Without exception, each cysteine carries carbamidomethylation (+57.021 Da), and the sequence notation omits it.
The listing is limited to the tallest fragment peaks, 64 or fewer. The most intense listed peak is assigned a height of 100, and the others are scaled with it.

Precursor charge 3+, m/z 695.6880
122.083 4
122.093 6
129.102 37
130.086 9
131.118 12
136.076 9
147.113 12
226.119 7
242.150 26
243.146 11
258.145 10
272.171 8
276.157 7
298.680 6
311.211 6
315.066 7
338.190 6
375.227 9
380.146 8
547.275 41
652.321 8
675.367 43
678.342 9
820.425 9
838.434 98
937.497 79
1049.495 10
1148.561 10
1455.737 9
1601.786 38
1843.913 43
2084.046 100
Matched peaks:
147.113	y1
276.157	y2
375.227	y3
547.275	y5
675.367	y6
338.190	y6++
838.434	y7
937.497	y8
1601.786	y14
1843.913	y16
242.150	b2
1049.495	b9
1148.561	b10
129.102	y1-H2O
130.086	y1-NH3
258.145	y2-H2O
820.425	y7-H2O
243.146	int(NK)
136.076	imm Y
Hits:
* LQNKFEDSSVVYKGDVEK (99%)
PTMs: none | Theoretical neutral mass: 2084.0426 Da | Precursor mass error: -0.2 ppm | Share of listed intensity explained: 73% | Backbone bonds with an ion: 10 of 17 | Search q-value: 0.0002 | Precursor neutral mass: 2084.042 Da | Stretches of unproven order: L1-Q2, N3-K4, F5-S9, G14-D15

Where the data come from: Organisms in this study: Spodoptera frugiperda and Trichoplusia ni. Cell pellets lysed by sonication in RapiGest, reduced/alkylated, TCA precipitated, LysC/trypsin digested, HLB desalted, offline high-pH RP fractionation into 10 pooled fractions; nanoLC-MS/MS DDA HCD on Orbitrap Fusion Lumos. The peptides result from digestion with trypsin. Processing: isotope clusters collapsed and converted to charge 1; other peaks left as measured.